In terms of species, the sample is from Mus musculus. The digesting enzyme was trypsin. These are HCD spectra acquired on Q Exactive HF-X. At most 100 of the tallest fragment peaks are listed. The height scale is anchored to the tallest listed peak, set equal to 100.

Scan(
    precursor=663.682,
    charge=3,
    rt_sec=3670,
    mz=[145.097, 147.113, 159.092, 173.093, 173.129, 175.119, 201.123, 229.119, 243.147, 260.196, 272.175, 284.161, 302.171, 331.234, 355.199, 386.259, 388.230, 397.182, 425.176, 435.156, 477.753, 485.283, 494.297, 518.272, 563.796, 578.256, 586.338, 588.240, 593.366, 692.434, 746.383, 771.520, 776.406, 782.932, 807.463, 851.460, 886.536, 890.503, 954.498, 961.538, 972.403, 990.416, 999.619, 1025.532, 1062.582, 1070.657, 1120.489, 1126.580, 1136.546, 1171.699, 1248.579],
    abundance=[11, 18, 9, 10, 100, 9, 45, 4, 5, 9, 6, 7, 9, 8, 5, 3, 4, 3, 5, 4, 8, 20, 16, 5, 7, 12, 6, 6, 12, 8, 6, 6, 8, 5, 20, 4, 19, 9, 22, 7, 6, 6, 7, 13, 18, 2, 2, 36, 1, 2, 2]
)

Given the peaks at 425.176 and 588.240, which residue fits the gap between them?
The spacing comes out at 163.064. That corresponds to tyrosine (Y), residue mass 163.063.

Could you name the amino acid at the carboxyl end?
K = lysine.

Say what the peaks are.
m/z 147.113: y_1
m/z 260.196: y_2
m/z 386.259: y_6 2+
m/z 886.536: y_7
m/z 999.619: y_8
m/z 1070.657: y_9
m/z 1171.699: y_10
m/z 782.932: y_13 2+
m/z 851.460: y_14 2+
m/z 425.176: b_4
m/z 588.240: b_5
m/z 990.416: b_9
m/z 972.403: b_9-H2O
m/z 397.182: a_4

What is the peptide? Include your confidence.
- SAEHYTETALDEIRLLK: firm, 99%
Likely also present: TVTAM[Oxidation]DVVYALK/2 at m/z 663.85, with b_2 201.123, b_3 302.171, y_3 331.234, y_4 494.297, y_5 593.366, y_6 692.434, y_7 807.463, y_8 954.498, y_9 1025.532, y_10 1126.580